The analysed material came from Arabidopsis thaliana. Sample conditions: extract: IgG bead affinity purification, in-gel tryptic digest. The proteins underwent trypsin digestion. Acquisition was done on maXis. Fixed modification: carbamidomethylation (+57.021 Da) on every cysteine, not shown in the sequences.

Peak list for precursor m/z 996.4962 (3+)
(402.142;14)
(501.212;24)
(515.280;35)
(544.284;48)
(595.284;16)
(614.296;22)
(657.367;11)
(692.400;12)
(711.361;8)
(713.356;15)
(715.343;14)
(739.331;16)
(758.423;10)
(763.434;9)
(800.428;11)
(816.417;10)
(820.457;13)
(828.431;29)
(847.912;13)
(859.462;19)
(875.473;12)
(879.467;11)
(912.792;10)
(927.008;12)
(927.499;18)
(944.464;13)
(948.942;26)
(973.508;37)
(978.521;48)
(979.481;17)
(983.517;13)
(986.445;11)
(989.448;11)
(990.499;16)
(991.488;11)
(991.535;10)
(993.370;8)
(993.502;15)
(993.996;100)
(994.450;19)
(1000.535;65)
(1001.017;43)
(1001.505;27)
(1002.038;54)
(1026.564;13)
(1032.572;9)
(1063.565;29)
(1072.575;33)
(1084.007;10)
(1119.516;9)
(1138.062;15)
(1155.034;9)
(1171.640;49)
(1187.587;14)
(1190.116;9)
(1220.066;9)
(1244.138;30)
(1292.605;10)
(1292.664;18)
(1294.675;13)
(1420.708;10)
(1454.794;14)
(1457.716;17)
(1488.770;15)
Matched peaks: {"692.400": "y6", "763.434": "y7", "820.457": "y8", "978.521": "y10", "1138.062": "y21(2+)", "1187.587": "y22(2+)", "1244.138": "y23(2+)", "402.142": "b4", "501.212": "b5", "614.296": "b6", "983.517": "b9", "847.912": "b15(2+)", "948.942": "b17(2+)", "993.996": "y19-H2O(2+)", "990.499": "p-H2O(3+)"}
Likeliest peptide: [Acetyl]-ACGAVIVNRPDELQESDIGTGAGLFEVK [35%]